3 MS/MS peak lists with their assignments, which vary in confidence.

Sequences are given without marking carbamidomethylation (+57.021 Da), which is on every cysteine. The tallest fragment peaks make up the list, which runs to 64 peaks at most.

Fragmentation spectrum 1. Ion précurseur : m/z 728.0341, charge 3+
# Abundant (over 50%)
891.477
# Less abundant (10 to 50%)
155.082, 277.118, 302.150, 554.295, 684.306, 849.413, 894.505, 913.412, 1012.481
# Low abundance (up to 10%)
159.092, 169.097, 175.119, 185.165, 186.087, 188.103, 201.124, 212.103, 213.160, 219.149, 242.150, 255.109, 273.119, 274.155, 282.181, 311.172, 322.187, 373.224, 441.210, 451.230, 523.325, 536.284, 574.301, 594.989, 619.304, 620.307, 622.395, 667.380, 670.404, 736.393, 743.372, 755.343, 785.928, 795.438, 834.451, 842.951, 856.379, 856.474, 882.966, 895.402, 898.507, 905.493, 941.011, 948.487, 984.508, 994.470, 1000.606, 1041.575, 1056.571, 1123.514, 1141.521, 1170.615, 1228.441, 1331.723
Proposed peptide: AGGSPAILQVFEVGTATM(ox)MSAK, tentative, 50%; alternatively AGGSPAILQVFEVGTATMM(ox)SAK, tentative, 45%
These differ only in where the modification sits.
Peak labels under the best match:
mz,ion
186.087,b3
201.124,y2-NH3
255.109,b4-H2O
273.119,b4
282.181,int PAI
441.210,b6
523.325,int PAILQ
536.284,b7-H2O
554.295,b7
620.307,y6-CH4SO
622.395,int PAILQV
667.380,b8
684.306,y6
755.343,y7
795.438,b9
849.413,y9-CH4SO
894.505,b10
895.402,y9-H2O
913.412,y9
948.487,y10-CH4SO
994.470,y10-H2O
1012.481,y10
1041.575,b11
1123.514,y11-H2O
1141.521,y11
1170.615,b12

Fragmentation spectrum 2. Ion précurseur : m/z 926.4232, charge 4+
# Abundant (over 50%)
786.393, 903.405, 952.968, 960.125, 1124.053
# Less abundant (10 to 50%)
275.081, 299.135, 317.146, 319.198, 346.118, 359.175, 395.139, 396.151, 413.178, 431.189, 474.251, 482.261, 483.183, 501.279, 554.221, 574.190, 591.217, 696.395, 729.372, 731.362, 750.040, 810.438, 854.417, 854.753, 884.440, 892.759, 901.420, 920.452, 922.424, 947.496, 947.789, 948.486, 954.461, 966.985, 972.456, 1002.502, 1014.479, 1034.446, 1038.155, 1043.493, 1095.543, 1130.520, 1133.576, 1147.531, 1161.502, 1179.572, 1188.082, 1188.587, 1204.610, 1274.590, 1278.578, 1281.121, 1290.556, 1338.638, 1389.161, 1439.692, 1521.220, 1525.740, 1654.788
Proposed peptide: ASGTNCAYTTDWQGWVHLESFSAWHNTLYATK, confident, 99%
Calculated mass: 3701.6634 Da
Cleavages seen: 23 of 31
Peak labels:
mz,ion
275.081,int NC
299.135,b4-H2O
317.146,b4
319.198,y3
346.118,int NCA
395.139,int CAY
413.178,b5-H2O
431.189,b5
474.251,y8++
482.261,y4
574.190,b6-NH3
591.217,b6
696.395,y6
810.438,y7
854.417,y21+++
854.753,y21+++ M+1
884.440,y15++
892.759,y22+++
947.496,y8
952.968,y16++
960.125,y24+++
1002.502,y17++
1014.479,y25+++
1038.155,y26+++
1095.543,y18++
1124.053,y19++
1133.576,y9
1179.572,y20-NH3++
1188.082,y20++
1188.587,y20++ M+1
1204.610,y10
1281.121,y21++
1338.638,y22++
1389.161,y23++
1439.692,y24++
1521.220,y25++
1525.740,y13
1654.788,y14
Probably co-isolated: NMITGAAQMDGAILVCSAADGPMPQTR/3 at m/z 926.10, with b3 359.175, y4 501.279, y6 729.372, y7 786.393, y8 901.420, y9 972.456, y10 1043.493, y11 1130.520, b12 1161.502, b13 1274.590, y12 1290.556

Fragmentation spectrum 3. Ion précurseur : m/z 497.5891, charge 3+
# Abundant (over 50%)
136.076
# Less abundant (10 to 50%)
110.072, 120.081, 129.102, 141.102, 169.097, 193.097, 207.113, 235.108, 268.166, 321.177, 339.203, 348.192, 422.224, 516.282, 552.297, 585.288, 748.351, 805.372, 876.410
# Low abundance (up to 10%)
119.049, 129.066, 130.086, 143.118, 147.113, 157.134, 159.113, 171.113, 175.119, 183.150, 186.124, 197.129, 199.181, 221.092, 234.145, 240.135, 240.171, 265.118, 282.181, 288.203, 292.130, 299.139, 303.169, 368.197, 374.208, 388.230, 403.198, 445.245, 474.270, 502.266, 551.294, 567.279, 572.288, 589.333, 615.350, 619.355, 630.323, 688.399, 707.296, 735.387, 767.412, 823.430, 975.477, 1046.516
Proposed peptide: AYIPAVAGYYTSSK, confident, 99%
Calculated mass: 1489.7453 Da
Cleavages seen: 12 of 13
Peak labels:
mz,ion
129.066,int AG
129.102,y1-H2O
130.086,y1-NH3
136.076,immonium Y
141.102,int PA-CO
143.118,int AV-CO
147.113,y1
169.097,int PA
171.113,int AV
193.097,int GY-CO
207.113,a2
221.092,int GY
234.145,y2
235.108,b2
265.118,int YT
268.166,int PAV
282.181,int IPA
292.130,int AGY
303.169,y3-H2O
321.177,y3
339.203,int PAVA
348.192,b3
374.208,int YIP
422.224,y4
445.245,b4
516.282,b5
567.279,y5-H2O
572.288,y11++
585.288,y5
615.350,b6
748.351,y6
805.372,y7
876.410,y8
975.477,y9
1046.516,y10

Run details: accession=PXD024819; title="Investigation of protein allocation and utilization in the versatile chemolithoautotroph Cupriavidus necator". Sample from Cupriavidus necator H16. Experimental condition: strain: H16 (DSM 428); genome: GCA_000009285.2; material: whole cells; setting: chemostat steady state; medium: minimal medium, ammonium limitation (fructose carbon source); dilution rate: 0.25 per hour. The digest was prepared with trypsin. MS2 spectra: HCD, acquired on Q Exactive HF.